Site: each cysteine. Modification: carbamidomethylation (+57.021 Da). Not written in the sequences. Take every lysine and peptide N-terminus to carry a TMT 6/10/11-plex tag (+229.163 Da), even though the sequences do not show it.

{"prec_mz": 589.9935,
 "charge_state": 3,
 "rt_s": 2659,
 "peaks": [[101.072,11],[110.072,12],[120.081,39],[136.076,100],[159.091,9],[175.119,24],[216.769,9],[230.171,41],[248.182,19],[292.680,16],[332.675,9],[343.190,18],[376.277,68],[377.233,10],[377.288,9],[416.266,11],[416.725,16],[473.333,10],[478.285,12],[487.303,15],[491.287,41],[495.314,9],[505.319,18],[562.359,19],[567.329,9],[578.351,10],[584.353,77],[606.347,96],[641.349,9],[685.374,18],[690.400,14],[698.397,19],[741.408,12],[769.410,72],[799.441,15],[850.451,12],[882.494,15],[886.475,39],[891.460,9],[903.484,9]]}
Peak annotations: 101.072 [immonium Q], 120.081 [immonium F], 136.076 [immonium Y], 175.119 [y1], 230.171 [whole tag], 292.680 [y5^2], 416.266 [y3], 478.285 [b2], 487.303 [y4], 567.329 [y5-17], 578.351 [a3], 584.353 [y5], 606.347 [b3], 698.397 [y6], 769.410 [b4], 799.441 [y7], 882.494 [b5], 886.475 [y8]
Putative IDs:
- FTQYLSTNPALQR (0.99)
Modified residues: only the fixed ones
Chemical formula: C77[13C]4H127N20[15N]O23
Calculated mass: 1766.9518 Da
Precursor error: +3.9 ppm
Matched intensity: 63%
Cleavages seen: 10 of 12
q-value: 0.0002
Measured neutral mass: 1766.959 Da

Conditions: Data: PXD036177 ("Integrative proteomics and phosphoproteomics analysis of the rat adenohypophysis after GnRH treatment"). Taxon: Rattus norvegicus. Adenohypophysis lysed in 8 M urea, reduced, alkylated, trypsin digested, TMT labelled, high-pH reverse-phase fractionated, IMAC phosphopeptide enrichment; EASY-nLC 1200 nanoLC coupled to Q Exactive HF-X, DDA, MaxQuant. Experimental condition: material: adenohypophysis; multiplexed conditions: negative control and GnRH (gonadorelin) treated. Cleaved with trypsin. Fragmentation was carried out by HCD.